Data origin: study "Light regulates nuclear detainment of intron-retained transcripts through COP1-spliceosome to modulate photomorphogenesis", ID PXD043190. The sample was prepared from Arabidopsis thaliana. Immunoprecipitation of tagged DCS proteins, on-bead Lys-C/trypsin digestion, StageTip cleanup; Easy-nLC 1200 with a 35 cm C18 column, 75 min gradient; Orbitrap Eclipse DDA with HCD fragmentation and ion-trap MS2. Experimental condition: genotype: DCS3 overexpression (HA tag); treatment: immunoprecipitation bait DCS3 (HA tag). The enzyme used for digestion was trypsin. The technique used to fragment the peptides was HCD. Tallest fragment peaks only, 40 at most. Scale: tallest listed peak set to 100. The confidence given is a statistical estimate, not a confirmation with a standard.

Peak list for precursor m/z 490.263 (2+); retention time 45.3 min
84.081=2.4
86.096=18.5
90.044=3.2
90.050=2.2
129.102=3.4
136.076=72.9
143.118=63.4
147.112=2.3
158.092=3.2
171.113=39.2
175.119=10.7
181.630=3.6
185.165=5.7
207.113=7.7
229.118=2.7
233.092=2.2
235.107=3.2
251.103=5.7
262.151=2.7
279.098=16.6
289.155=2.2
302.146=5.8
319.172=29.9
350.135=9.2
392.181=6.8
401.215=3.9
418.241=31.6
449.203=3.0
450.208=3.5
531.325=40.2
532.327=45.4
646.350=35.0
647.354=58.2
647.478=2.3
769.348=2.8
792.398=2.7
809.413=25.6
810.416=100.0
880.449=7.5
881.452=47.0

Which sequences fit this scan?
VAYDLVGSR
Certainty: 0.99
Runners-up: none found

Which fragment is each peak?
Imm-L/I 86.096; Imm-Y 136.076; a2 143.118; y1-NH3 158.092; b2 171.113; y1 175.119; int. AY-CO 207.113; int. DL 229.118; int. AY 235.107; int. YD-CO 251.103; y2 262.151; int. YD 279.098; y3-NH3 302.146; y3 319.172; int. AYD 350.135; int. YDL 392.181; y4-NH3 401.215; y4 418.241; b4 449.203; y5 531.325; y6 646.350; y7 809.413; y8 880.449

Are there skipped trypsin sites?
No.